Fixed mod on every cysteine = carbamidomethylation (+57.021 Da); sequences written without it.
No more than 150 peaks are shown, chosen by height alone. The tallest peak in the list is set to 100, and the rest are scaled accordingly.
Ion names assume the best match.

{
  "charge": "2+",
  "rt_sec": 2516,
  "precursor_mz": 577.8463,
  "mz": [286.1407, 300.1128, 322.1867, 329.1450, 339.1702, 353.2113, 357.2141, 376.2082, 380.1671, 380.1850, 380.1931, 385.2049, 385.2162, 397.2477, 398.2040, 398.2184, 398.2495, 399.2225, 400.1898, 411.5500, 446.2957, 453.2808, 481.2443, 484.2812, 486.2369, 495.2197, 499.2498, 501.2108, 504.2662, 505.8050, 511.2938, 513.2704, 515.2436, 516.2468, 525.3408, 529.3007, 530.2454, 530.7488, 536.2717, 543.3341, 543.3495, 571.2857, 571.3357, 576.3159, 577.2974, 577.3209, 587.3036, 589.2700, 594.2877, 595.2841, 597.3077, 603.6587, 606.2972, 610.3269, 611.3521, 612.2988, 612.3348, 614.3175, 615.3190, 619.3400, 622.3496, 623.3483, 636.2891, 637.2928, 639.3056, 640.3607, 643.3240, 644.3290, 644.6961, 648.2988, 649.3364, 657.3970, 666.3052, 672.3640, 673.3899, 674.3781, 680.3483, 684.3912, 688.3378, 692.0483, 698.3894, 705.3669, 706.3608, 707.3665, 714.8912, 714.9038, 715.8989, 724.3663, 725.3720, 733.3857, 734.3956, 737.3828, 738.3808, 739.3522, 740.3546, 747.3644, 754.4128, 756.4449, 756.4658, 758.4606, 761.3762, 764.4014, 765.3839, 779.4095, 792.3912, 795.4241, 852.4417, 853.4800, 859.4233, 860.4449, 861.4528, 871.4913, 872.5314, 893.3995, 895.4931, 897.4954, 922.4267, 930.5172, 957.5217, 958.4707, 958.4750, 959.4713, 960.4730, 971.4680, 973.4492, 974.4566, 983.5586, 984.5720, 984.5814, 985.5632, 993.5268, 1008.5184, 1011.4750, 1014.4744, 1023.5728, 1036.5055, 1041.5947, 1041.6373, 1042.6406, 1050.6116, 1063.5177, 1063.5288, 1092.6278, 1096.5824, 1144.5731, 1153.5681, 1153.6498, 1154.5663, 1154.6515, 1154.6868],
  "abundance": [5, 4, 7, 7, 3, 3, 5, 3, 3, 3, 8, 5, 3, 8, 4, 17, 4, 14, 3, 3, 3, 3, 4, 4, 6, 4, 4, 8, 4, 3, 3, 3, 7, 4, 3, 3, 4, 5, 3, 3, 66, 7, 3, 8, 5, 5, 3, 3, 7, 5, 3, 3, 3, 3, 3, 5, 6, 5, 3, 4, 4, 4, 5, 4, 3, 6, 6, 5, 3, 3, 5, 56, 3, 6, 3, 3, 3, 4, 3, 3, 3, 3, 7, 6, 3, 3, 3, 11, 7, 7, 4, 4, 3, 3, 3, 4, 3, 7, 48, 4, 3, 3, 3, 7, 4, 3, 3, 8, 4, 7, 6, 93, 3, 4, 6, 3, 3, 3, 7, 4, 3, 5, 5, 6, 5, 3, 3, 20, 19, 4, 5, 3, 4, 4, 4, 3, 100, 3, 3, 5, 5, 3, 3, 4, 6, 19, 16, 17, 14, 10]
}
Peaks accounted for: 286.1407 [internal GLD] | 329.1450 [internal DVN] | 397.2477 [internal PSVL] | 398.2040 [internal VNPS] | 398.2495 [internal PSVL M+1] | 446.2957 [y4] | 484.2812 [y9-NH3 2+] | 525.3408 [y5-H2O] | 543.3495 [y5] | 612.3348 [b6] | 640.3607 [y6-NH3] | 657.3970 [y6] | 756.4658 [y7] | 779.4095 [b8-NH3] | 853.4800 [y8-H2O] | 871.4913 [y8] | 895.4931 [b9] | 984.5720 [y9] | 1023.5728 [y10-H2O] | 1041.5947 [y10] | 1154.6868 [parent]
Best match: IGLDVNPSVLK
Posterior probability: 99%
PTMs: none
Chemical formula: C52H91N13O16
Matched intensity: 43%
Bonds covered: 8 of 10
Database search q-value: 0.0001
Residues whose order the peaks leave open: S8-V9, L10-K11

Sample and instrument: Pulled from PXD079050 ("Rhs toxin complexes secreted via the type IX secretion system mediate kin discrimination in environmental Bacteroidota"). The sample was sourced from Chryseobacterium nematophagum. Experimental condition: material: culture supernatant (secreted proteins); time: overnight culture; extract: TCA precipitation. Enzyme used for proteolysis: trypsin. What were the spectra measured on? timsTOF HT.